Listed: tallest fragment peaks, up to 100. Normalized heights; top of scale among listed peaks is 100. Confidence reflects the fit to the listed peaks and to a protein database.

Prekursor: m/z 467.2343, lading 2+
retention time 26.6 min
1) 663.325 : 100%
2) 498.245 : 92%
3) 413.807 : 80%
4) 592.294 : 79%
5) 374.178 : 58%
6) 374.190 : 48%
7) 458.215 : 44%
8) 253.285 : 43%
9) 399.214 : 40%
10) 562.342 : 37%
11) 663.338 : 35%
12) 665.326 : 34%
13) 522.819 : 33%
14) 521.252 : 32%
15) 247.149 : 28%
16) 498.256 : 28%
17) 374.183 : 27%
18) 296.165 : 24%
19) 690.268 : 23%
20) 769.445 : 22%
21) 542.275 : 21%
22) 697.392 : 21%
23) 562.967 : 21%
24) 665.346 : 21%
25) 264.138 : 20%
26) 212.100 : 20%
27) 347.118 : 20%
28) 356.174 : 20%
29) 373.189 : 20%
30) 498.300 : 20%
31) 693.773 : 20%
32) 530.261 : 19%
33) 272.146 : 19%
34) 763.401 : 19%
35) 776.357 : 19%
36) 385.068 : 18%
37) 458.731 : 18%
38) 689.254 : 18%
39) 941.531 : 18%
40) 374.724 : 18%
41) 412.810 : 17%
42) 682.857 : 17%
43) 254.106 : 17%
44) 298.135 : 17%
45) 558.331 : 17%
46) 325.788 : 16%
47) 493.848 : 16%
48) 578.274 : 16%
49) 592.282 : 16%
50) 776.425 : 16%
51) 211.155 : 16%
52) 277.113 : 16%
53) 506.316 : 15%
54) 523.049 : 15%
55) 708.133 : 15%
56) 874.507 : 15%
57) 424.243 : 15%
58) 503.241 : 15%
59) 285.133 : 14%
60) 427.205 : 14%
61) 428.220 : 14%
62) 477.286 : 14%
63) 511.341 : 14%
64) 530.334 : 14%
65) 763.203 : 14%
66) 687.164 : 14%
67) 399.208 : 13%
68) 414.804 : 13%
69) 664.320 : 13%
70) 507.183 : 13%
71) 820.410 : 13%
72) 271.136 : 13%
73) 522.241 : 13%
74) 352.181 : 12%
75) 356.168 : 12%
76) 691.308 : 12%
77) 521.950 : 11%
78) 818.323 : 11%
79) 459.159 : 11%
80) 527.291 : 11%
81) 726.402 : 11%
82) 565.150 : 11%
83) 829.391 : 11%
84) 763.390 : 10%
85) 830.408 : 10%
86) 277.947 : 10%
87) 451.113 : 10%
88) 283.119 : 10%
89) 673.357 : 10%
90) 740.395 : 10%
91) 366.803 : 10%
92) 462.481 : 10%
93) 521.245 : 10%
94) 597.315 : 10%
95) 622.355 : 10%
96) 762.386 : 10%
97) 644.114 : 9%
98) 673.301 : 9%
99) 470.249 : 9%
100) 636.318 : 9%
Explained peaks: y3 374.183; y4 521.252; y5 592.282; y6 663.325; y7 762.386; b3 271.136; y3-18 356.168; y4-18 503.241; b6-18 542.275
Best match: NGVAAFHAF (90%)
Mods: none
Precursor error: +3.8 ppm
Explained intensity: 12%
Cleavages seen: 5 of 8
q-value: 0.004
Precursor neutral mass: 932.454 Da
Stretches of unproven order: N1-G2, H7-F9

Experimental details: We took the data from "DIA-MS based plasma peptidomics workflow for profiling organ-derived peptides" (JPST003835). This sample is of Mus musculus origin. Experimental condition: material: plasma; extract: endogenous peptide extract. Protease: none. The peptides were measured on timsTOF HT.